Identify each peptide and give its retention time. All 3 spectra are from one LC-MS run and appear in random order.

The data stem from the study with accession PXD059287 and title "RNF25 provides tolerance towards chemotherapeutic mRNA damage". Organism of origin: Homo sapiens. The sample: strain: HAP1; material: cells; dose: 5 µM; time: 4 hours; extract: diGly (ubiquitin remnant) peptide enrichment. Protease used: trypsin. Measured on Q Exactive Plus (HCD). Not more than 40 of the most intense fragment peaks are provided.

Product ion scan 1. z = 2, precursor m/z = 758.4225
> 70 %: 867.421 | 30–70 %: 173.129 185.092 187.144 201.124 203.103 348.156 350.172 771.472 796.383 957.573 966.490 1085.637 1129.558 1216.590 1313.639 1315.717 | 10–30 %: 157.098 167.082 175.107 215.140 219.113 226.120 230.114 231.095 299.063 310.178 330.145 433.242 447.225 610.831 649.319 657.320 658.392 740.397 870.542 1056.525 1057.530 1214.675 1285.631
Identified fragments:
173.129 a2
957.573 y8
771.472 y6
1085.637 y9
1315.717 y11
201.124 b2
870.542 y7
658.392 y5
1214.675 y10
Possible sequences: {"TVTEQSVIIEQLR": "99%"}
Recorded at 56.5 min

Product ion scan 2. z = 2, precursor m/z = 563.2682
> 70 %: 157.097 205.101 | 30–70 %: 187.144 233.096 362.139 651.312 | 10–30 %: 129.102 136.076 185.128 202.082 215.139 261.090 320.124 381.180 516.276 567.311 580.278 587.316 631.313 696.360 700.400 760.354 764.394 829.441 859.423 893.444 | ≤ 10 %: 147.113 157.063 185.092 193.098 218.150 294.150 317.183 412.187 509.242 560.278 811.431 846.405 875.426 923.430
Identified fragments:
205.101 a2
233.096 b2
651.312 y6
362.139 b3
893.444 y8
829.441 y8-64
587.316 y6-64
381.180 y3
580.278 y5
764.394 y7
700.400 y7-64
185.128 LA internal
516.276 y5-64
129.102 y1-18
261.090 ME internal
509.242 y4
317.183 y3-64
294.150 y2
875.426 y8-18
147.113 y1
Possible sequences: {"TMELAAQSM[Oxidation]K": "99%"}
Recorded at 28.4 min

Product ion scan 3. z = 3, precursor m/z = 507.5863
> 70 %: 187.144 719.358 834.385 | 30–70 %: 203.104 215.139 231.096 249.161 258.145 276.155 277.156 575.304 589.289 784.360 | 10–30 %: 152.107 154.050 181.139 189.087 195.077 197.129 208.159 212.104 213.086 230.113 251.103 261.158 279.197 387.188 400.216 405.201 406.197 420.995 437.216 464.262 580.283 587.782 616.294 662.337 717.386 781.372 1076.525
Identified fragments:
187.144 a2
834.385 y8
719.358 y7
231.096 TE internal
203.104 y3(2+)
215.139 b2
589.289 y10(2+)
276.155 y2
575.304 y5
258.145 y2-18
662.337 y6
197.129 b2-18
387.188 y3-18
213.086 TE-18 internal
405.201 y3
580.283 y10-18(2+)
1076.525 y9
Possible sequences: {"LTETK[GG]DGSGLEEK": "99%"}
Recorded at 22.8 min